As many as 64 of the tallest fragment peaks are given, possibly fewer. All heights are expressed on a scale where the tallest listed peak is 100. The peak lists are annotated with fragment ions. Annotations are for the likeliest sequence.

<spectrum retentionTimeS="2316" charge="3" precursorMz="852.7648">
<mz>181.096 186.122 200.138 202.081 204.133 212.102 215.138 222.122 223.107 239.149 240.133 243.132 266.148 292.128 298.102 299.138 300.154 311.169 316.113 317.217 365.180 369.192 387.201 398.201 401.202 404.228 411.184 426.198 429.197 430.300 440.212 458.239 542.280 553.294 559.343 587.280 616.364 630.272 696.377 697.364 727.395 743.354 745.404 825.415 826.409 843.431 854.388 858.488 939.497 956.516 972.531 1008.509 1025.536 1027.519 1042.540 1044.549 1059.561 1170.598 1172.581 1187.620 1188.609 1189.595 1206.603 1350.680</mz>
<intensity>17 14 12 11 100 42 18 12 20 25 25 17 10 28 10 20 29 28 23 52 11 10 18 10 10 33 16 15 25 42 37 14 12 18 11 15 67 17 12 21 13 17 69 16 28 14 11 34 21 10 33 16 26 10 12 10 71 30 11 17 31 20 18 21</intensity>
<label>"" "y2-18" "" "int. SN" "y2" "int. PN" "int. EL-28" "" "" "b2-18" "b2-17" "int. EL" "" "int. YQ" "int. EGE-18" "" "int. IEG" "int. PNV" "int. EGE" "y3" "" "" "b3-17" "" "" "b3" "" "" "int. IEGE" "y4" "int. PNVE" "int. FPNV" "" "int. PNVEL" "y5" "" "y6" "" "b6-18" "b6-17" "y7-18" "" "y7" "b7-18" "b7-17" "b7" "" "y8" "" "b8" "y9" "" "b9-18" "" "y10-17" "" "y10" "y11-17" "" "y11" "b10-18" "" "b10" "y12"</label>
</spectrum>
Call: QKFPNVELSYYQSNIEGELIGK (prob. 0.99)
Explained intensity: 78%
Bond coverage: 14 of 21
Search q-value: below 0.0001
Source protein: 3-dehydroquinate dehydratase (aroQ, A5FNP5)
Measured neutral mass: 2555.273 Da

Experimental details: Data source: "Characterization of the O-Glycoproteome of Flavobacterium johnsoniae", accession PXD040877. Material from Flavobacterium johnsoniae UW101 was analysed. The protease here was trypsin. MS/MS acquired on Orbitrap Fusion Lumos.